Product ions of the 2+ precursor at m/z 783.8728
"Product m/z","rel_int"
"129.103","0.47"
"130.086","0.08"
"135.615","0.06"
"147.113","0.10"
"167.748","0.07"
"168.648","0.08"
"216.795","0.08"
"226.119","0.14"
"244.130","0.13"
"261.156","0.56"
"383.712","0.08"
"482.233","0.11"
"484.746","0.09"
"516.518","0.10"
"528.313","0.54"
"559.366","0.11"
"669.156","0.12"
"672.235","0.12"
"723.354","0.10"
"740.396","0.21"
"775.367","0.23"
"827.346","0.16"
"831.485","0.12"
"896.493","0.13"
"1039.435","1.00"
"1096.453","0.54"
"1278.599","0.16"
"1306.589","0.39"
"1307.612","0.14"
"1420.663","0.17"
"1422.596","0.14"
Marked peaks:
- y1 +K, 147.113
- y2 +N, 261.156
- y5 +GPL, 528.313
- y7 +PD, 740.396
- y8 +R, 896.493
- b7, 827.346
- b9 +PD, 1039.435
- b10 +G, 1096.453
- b12 +PL, 1306.589
- y1-H2O, 129.103
- y1-NH3, 130.086
- y2-NH3, 244.130
- a12, 1278.599
- parent-NH3++, 775.367
Leading candidate: (pyro)-QDANC(cam)VRPDGPLNK - high
Mods: cyclisation to pyroglutamate on the N-terminus and carbamidomethylation on C5
Calculated monoisotopic mass: 1565.7256 Da
Bond coverage: 6 of 13
Stretches of unproven order: Q1-V6, P8-D9, P11-L12

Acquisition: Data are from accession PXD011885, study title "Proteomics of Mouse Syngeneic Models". The specimen is from Mus musculus. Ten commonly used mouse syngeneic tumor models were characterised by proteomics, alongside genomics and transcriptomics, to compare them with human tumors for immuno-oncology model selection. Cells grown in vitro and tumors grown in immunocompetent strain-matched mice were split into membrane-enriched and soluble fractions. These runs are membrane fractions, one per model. Enzyme: trypsin. Fragmentation by HCD; spectra measured on Q Exactive.